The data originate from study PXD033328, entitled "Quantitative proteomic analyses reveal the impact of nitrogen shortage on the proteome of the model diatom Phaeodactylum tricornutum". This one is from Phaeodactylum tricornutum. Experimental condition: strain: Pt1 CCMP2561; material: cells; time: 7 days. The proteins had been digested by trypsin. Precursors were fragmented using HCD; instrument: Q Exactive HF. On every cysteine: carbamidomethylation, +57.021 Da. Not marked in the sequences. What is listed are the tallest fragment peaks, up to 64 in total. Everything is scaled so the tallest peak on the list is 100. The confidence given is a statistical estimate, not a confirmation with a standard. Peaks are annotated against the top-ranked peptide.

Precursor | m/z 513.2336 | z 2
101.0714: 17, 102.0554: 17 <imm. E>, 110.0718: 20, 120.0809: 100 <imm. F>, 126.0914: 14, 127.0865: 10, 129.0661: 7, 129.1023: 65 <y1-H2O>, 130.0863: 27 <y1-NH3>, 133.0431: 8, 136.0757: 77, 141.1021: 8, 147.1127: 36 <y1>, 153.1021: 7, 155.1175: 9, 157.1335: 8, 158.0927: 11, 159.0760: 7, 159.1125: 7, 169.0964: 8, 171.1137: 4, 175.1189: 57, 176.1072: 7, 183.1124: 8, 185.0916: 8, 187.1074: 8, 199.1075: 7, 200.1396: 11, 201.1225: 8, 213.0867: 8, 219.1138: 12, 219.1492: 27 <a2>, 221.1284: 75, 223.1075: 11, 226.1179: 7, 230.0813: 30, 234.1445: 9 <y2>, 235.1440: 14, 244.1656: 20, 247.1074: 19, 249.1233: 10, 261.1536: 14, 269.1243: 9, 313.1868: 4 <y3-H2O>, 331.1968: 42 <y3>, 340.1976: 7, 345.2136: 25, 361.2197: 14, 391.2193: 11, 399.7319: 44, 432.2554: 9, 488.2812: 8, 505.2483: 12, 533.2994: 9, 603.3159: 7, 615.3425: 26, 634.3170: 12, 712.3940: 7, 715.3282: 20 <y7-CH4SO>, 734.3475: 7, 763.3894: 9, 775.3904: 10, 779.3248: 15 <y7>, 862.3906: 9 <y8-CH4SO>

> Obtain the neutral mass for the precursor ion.
It comes to 1024.453 Da, via (m/z − 1.00728) × 2.

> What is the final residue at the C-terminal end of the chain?
Lysine [K].

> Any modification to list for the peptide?
Yes. On the peptide: oxidation on M5.

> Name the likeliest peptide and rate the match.
VFGEM(ox)DPSK, probability 0.99

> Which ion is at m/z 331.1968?
The ion y3 gives the peak at m/z 331.1968; it corresponds to the last 3 residues (PSK), charge 1+.

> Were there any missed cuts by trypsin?
None present.

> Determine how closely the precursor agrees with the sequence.
Error -0.9 ppm vs. calculated m/z 513.2341.